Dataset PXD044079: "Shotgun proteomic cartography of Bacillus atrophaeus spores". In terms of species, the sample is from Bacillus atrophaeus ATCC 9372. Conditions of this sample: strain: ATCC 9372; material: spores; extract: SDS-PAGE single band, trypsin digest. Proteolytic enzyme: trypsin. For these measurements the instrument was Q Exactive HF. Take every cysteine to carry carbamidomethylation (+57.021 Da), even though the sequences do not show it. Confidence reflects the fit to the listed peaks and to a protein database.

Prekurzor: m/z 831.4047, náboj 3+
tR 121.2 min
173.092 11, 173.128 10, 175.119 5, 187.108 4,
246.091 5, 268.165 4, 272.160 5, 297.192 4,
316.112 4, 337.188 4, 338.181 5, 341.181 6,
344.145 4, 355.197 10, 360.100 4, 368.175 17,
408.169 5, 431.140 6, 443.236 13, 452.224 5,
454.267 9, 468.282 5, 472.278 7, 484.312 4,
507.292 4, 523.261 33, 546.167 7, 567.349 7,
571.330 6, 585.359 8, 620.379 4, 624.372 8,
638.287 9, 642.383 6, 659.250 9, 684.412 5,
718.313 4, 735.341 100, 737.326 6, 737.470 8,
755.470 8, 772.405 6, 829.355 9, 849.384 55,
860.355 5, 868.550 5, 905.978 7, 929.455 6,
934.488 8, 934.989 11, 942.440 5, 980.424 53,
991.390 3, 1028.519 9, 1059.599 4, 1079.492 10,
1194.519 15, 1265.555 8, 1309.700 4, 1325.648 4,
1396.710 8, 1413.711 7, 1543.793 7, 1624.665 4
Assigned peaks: y1 175.119, y2 338.181, y3 452.224, y4 523.261, y5 638.287, y6 735.341, y6^2 368.175, y7 849.384, y8 980.424, y9 1079.492, y10 1194.519, y11 1265.555, y14 1624.665, b2 173.092, b3 272.160, b5 472.278, b6 585.359, b7 642.383, b8 755.470, b9 868.550, b14 1413.711, y6-NH3 718.313, b4-H2O 341.181, b5-H2O 454.267, b6-H2O 567.349, b7-H2O 624.372, int. VS 187.108, int. MN 246.091, int. DEA 316.112, int. LDD 344.145, int. DDE 360.100, int. DDEA 431.140
Proposed peptide: TAVSLLGLLDDEADVMNPDANYR (high, 99%)
Monoisotopic mass: 2491.1901 Da | Precursor mass error: +0.9 ppm | Share of listed intensity explained: 68% | Backbone bonds with an ion: 18 of 22 | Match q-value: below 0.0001 | Precursor neutral mass: 2491.192 Da | Stretches of unproven order: T1-A2, S4-L5, D10-E12